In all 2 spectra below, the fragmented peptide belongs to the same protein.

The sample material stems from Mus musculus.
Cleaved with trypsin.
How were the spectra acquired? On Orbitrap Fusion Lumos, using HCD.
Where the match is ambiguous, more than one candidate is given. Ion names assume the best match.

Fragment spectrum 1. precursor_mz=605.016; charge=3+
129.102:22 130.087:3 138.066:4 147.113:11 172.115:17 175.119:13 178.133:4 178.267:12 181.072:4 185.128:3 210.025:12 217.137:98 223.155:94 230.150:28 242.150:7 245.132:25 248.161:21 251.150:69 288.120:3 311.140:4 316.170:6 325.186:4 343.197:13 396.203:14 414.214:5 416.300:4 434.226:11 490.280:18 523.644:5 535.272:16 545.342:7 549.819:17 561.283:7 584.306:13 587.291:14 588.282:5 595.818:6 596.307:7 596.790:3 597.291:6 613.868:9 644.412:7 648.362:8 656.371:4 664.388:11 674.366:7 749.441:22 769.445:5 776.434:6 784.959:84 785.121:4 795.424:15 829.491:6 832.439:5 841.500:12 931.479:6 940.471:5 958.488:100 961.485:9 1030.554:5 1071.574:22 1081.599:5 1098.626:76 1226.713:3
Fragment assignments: 175.119 y1 +R, 416.300 y3 +LK, 545.342 y4 +E, 644.412 y5 +V, 829.491 y7 +GQ, 1098.626 y10 +PTA, 549.819 y10^2+, 1226.713 y11 +K, 613.868 y11^2+, 664.388 y12^2+ +T, 749.441 y14^2+ +GI, 784.959 y15^2+ +A, 523.644 y15^3+, 841.500 y16^2+ +I, 245.132 b2 +MI, 316.170 b3 +A, 1081.599 y10-17, 217.137 a2, 242.150 internal IAG, 343.197 internal AGIT
Match: MIAGITKPTAGQVELKR
Confidence: 99%
Probable co-eluting peptide: HIYFITGETK (2+, m/z 604.82): 147.113 y1, 248.161 y2, 251.150 b2, 414.214 b3, 434.226 y4, 535.272 y5, 561.283 b4, 674.366 b5, 795.424 y7, 832.439 b7, 958.488 y8, 1071.574 y9

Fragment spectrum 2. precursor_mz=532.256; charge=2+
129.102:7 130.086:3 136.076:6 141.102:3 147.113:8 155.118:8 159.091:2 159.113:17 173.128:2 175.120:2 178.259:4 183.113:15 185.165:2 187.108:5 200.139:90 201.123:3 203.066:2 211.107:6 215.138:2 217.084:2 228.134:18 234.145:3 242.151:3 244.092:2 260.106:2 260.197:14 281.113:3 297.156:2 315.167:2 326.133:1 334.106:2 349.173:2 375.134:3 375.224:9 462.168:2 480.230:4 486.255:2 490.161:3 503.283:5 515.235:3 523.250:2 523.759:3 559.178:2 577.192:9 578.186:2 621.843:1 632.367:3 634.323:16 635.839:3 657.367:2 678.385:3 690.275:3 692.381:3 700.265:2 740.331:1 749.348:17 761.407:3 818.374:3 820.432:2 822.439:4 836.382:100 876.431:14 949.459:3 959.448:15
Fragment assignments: 147.113 y1 +K, 260.197 y2 +L, 375.224 y3 +D, 503.283 y4 +Q, 634.323 y5 +M, 749.348 y6 +D, 836.382 y7 +S, 949.459 y8 +L, 228.134 b2 +NL, 315.167 b3 +S, 129.102 y1-18, 130.086 y1-17, 486.255 y4-17, 818.374 y7-18, 211.107 b2-17, 297.156 b3-18, 200.139 a2, 523.250 p-18^2+, 173.128 internal LS-28, 183.113 internal LS-18, 201.123 internal LS, 203.066 internal SD, 244.092 internal QD, 260.106 internal MQ, 334.106 internal SDM, 375.134 internal DMQ, 462.168 internal SDMQ, 490.161 internal DMQD
Match: NLSDMQDLK
Confidence: 99%

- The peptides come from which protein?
  ATP-binding cassette sub-family A member 6 (Abca6, Q8K441).